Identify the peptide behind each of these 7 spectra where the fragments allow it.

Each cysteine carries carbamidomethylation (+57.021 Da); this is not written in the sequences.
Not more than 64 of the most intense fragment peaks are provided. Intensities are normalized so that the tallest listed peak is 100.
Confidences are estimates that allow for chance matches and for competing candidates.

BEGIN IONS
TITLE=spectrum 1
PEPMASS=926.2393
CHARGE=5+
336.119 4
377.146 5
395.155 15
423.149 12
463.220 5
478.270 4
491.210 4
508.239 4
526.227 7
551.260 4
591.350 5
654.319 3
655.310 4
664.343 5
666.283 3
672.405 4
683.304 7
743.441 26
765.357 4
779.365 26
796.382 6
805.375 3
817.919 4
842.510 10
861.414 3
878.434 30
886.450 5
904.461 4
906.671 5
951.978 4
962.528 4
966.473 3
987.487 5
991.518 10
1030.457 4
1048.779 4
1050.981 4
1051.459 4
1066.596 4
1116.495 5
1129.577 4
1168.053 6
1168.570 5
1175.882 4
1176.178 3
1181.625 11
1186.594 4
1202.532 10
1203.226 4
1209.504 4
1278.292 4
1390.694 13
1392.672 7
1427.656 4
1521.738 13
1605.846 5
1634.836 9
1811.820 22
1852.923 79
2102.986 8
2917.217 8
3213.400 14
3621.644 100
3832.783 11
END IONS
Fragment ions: y31 at 3621.64, b7-NH3 at 779.37, y13 at 1521.74, y12 at 1390.69, int(SN(+0.98)GY) at 423.15, y14 at 1634.84, y18 at 2102.99, b6 at 683.30, int(PGQQD) at 526.23, y20²⁺ at 1168.05, b7 at 796.38, int(DNF) at 377.15, y5 at 591.35, y17²⁺ at 987.49, b4 at 463.22, y15²⁺ at 886.45, y14²⁺ at 817.92, y8 at 962.53, a6 at 655.31, y10 at 1186.59, int(N(+0.98)GY) at 336.12, y4 at 478.27, y16²⁺ at 951.98, b6-NH3 at 666.28, int(PGQQDK) at 654.32
ID: FLSN(+0.98)GYIPIPGQQDKDNFQETMEAMHIMGFSHEEILSMLK, probability 90%
Modified residues: deamidation on N4 | Bond coverage: 16 of 39

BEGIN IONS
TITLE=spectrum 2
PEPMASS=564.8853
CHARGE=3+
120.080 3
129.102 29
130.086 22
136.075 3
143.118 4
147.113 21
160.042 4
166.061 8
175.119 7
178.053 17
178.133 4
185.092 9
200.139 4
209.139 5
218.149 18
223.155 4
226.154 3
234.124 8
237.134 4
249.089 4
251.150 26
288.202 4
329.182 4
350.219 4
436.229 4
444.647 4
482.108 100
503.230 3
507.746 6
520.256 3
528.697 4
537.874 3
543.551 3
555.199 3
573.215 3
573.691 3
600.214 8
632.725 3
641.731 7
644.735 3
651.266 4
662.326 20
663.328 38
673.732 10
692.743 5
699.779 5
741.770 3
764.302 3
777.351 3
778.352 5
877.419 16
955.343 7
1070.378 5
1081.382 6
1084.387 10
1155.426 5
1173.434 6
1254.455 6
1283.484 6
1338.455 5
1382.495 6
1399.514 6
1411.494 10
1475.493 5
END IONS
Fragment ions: y1-H2O at 129.10, y1-NH3 at 130.09, y1 at 147.11, y2 at 218.15, b13-CH4SO at 1411.49, b13 at 1475.49, y13-H2O²⁺ at 699.78, a2 at 249.09, y12²⁺ at 651.27, y2-H2O at 200.14, y3-H2O at 329.18, prec-CH4SO³⁺ at 543.55, y14-H2O²⁺ at 764.30
ID: M(+15.99)EDGVGCLETAEEAK, carrying a calcium ion in place of two protons (+37.947 Da) at an undetermined site, probability 40%; else anything else, probability 60%

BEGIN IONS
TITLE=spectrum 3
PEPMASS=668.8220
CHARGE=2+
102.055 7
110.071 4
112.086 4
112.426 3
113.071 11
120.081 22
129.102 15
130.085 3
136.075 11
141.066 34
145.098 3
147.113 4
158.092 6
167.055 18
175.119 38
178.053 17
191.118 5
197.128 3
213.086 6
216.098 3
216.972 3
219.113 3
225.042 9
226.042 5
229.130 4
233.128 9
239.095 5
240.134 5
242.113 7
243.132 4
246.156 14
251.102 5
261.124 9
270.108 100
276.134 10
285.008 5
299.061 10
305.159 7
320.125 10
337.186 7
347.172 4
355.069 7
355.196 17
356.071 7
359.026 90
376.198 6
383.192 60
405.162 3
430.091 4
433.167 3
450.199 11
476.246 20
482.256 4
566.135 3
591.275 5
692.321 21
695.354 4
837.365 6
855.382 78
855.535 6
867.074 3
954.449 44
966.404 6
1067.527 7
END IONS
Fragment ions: b3 at 270.11, y7 at 855.38, b4 at 383.19, y8 at 954.45, y1 at 175.12, b2 at 141.07, y6 at 692.32, y4 at 476.25, a4 at 355.20, y2 at 246.16, a2 at 113.07, imm(Y) at 136.08, imm(E) at 102.06, y9 at 1067.53, a3 at 242.11, y7-H2O at 837.37, y1-NH3 at 158.09, y5 at 591.28, imm(R-NH3) at 112.09, int(EL) at 243.13, y2-NH3 at 229.13, b5 at 482.26
ID: (+26.02)-GGELVYTDTEAR, probability 90%
Modified residues: an acetaldehyde adduct on the N-terminus | Bond coverage: 9 of 11

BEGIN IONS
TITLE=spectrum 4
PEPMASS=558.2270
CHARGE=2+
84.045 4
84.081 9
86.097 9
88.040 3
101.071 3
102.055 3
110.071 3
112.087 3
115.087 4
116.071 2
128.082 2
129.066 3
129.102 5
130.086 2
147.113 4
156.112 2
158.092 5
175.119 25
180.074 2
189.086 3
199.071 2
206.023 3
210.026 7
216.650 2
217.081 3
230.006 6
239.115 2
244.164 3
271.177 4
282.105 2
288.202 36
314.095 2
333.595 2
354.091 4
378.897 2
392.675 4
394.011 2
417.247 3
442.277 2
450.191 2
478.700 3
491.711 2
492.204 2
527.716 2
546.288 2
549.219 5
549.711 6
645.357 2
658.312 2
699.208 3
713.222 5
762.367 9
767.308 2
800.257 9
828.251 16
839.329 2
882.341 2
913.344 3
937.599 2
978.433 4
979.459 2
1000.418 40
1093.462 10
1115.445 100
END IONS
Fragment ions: prec at 1115.45, y8 at 1000.42, y2 at 288.20, y1 at 175.12, b7 at 828.25, a7 at 800.26, imm(L/I) at 86.10, y6 at 762.37, prec-NH3²⁺ at 549.71, y1-NH3 at 158.09, prec-H2O²⁺ at 549.22, b3 at 354.09, imm(E-H2O) at 84.05, y2-NH3 at 271.18, b6 at 699.21, y3 at 417.25, imm(R-NH3) at 112.09, a2 at 189.09, a1 at 88.04, b2 at 217.08, imm(E) at 102.06, y7-NH3 at 882.34, y8-NH3²⁺ at 492.20, y4 at 546.29, b2-H2O at 199.07, y7²⁺ at 450.19, y8-H2O²⁺ at 491.71
ID: DTDSEEEIR with a sodium ion in place of a proton (+21.982 Da); the site is not settled, probability 90%

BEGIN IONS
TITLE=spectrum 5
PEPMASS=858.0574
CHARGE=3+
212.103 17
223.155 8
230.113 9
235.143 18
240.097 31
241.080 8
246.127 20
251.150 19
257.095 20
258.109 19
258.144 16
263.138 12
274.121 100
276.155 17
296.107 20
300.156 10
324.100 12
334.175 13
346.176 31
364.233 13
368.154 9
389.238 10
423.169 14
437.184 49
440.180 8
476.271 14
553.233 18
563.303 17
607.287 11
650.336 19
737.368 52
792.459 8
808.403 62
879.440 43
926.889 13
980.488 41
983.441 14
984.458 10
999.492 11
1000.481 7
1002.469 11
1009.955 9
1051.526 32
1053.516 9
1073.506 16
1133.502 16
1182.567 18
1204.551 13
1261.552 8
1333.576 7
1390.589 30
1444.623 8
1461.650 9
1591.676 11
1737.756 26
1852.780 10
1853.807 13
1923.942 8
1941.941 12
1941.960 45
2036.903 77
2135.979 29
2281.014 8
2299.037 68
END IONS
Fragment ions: b2 at 274.12, y19 at 2036.90, y21 at 2299.04, y8 at 808.40, y7 at 737.37, b3 at 437.18, y9 at 879.44, y10 at 980.49, y11 at 1051.53, int(QE-H2O) at 240.10, b11 at 1390.59, y20 at 2135.98, y16 at 1737.76, int(CY-CO) at 296.11, a2 at 246.13, y6 at 650.34, int(QE) at 258.11, y12 at 1182.57, int(YV-CO) at 235.14, y2 at 276.16, int(AAS-H2O) at 212.10, y5 at 563.30, y2-H2O at 258.14, b9 at 1133.50, y4 at 476.27, int(CYV) at 423.17, y18²⁺ at 983.44, int(YVA) at 334.18, y17²⁺ at 926.89, int(YV) at 263.14, int(CY) at 324.10, b5 at 607.29, y17 at 1852.78, y3 at 389.24, int(ALD) at 300.16, int(AAS) at 230.11, y19-H2O²⁺ at 1009.96, b10 at 1261.55, y21-H2O at 2281.01
ID: LCYVALDFEQEMATAASSSSLEK plus a sodium ion in place of a proton (+21.982 Da), site not determined, probability 90%

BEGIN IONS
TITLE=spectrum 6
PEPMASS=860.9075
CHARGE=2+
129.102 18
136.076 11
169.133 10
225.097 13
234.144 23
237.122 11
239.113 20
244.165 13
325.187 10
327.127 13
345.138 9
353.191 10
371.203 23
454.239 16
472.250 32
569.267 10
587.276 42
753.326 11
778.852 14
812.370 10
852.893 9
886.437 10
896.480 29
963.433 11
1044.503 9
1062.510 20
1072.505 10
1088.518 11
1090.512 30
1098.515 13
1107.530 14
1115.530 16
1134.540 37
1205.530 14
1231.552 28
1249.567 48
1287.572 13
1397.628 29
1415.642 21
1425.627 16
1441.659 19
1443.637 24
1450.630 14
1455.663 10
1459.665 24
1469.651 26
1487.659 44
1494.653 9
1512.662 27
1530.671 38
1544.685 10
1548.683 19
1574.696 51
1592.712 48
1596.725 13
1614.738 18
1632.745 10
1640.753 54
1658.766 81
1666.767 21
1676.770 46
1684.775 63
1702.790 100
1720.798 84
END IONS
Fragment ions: prec at 1720.80, b14 at 1574.70, b11 at 1249.57, b13 at 1487.66, y5 at 587.28, b10 at 1134.54, y4 at 472.25, y8 at 896.48, b11-H2O at 1231.55, b13-H2O at 1469.65, a13 at 1459.67, y3 at 371.20, y2 at 234.14, y1-H2O at 129.10, y4-H2O at 454.24, b14-H2O²⁺ at 778.85, b3-H2O at 327.13, y3-H2O at 353.19, y5-H2O at 569.27, b3 at 345.14
ID: ETNLESLPLVDTHSK + a calcium ion in place of two protons (+37.947 Da) (site open), probability 90%

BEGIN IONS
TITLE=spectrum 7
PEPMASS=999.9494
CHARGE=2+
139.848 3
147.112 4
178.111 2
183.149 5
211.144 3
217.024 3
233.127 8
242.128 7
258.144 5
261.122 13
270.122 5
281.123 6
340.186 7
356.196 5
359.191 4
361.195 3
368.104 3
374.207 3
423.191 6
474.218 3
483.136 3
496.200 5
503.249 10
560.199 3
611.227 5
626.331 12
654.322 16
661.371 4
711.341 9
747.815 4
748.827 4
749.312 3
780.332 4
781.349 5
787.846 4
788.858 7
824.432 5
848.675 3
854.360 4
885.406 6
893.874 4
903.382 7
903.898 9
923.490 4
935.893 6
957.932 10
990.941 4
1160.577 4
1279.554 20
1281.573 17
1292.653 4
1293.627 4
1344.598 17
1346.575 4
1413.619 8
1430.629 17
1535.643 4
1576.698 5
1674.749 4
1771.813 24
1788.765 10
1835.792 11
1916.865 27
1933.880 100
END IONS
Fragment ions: y15-CH4SO at 1771.81, b11-NH3²⁺ at 654.32, b2 at 261.12, y15 at 1835.79, b4 at 503.25, b12-H2O²⁺ at 711.34, a2 at 233.13, int(PIE) at 340.19, b13²⁺ at 788.86, y3 at 423.19, b3-H2O at 356.20, b13 at 1576.70, y2-H2O at 258.14, y5-CH4SO at 611.23, y4-CH4SO at 496.20, y12²⁺ at 748.83, y1 at 147.11, prec-H2O²⁺ at 990.94, b13-NH3²⁺ at 780.33, b8 at 923.49, y3-CH4SO at 359.19, y4 at 560.20, b3 at 374.21
ID: YPIEHGIITNWDDM(+15.99)EK plus a sodium ion in place of a proton (+21.982 Da), site not determined, probability 90%

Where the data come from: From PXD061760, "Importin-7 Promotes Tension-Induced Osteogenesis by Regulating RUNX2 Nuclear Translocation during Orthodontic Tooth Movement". This sample is of Rattus norvegicus origin. Protein cleavage by trypsin. MS instrument: Q Exactive. Peaks come from MaxQuant's processed lists, in which most multiply charged fragments are given as 1+.